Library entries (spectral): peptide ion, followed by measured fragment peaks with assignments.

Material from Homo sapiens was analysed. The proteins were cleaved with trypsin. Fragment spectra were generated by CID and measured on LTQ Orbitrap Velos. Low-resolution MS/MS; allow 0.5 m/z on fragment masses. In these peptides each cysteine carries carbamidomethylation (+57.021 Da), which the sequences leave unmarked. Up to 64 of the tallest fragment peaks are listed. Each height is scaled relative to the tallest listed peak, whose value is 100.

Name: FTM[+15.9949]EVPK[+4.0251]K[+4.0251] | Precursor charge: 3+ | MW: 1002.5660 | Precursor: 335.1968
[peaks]
120.13 | 57 immonium F
149.05 | 19
176.08 | 20
204.11 | 13
205.02 | 14
207.01 | 18
221.15 | 22 a2
228.27 | 26
230.24 | 20
231.27 | 17
239.16 | 13
240.27 | 16 y4²⁺
247.13 | 27
248.27 | 20
249.25 | 25 b2
262.14 | 63
263.27 | 26
273.17 | 26
274.21 | 20
275.20 | 26
277.28 | 25
278.37 | 14
279.16 | 19
289.54 | 39
290.34 | 17
292.17 | 17
293.27 | 17
298.67 | 53
299.36 | 19
300.47 | 19
301.72 | 17
305.36 | 14
306.10 | 20
308.20 | 22
309.12 | 93
344.90 | 18
346.07 | 23
346.95 | 14
369.61 | 18
370.40 | 15
378.15 | 64 y6²⁺ or b3-H2O
379.03 | 70
380.26 | 55
381.41 | 24
387.62 | 21
388.44 | 25
396.64 | 22
397.25 | 20
402.00 | 22
403.13 | 15
411.40 | 17
412.00 | 33
426.38 | 27
427.51 | 15
428.65 | 100 y7²⁺
429.42 | 52
433.91 | 56
434.82 | 23
443.34 | 20
446.08 | 14
449.86 | 21
467.04 | 13
525.24 | 27 b4
543.30 | 14
Certainty: fairly confident, 95%

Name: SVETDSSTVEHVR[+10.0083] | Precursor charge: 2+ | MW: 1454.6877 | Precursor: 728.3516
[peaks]
284.27 | 16
412.30 | 18
421.15 | 47 y3
462.70 | 29 y8²⁺
514.12 | 16 b5-H2O
525.27 | 16
550.20 | 96 y4
551.23 | 24 y4 M+1
565.23 | 15
570.60 | 17 y10²⁺
585.38 | 15
586.46 | 17
608.02 | 29
613.83 | 25
617.04 | 41
617.75 | 21
620.76 | 16
623.35 | 15
626.37 | 100
628.81 | 19
635.45 | 70 y11²⁺
649.19 | 72 y5
650.28 | 28 y5 M+1
653.25 | 21
662.29 | 51
663.33 | 23
664.37 | 78
667.17 | 21
670.54 | 22
673.34 | 22
675.81 | 37
678.65 | 23
680.47 | 17
683.39 | 18
684.50 | 16
686.61 | 18
688.15 | 20 b7-H2O
688.87 | 15
689.95 | 33
692.13 | 15
693.33 | 31
697.35 | 55
698.51 | 29
702.51 | 22
750.31 | 72 y6
760.51 | 24
803.72 | 25
836.41 | 22
837.40 | 89 y7
867.18 | 17
869.45 | 19
897.29 | 15
906.13 | 25
923.66 | 21
924.45 | 99 y8
925.41 | 54 y8 M+1
999.54 | 15
1021.55 | 38
1039.36 | 81 y9
1040.27 | 43 y9 M+1
1140.49 | 55 y10
1141.50 | 30 y10 M+1
1269.48 | 34 y11
1270.55 | 19 y11 M+1
Certainty: confident, 99%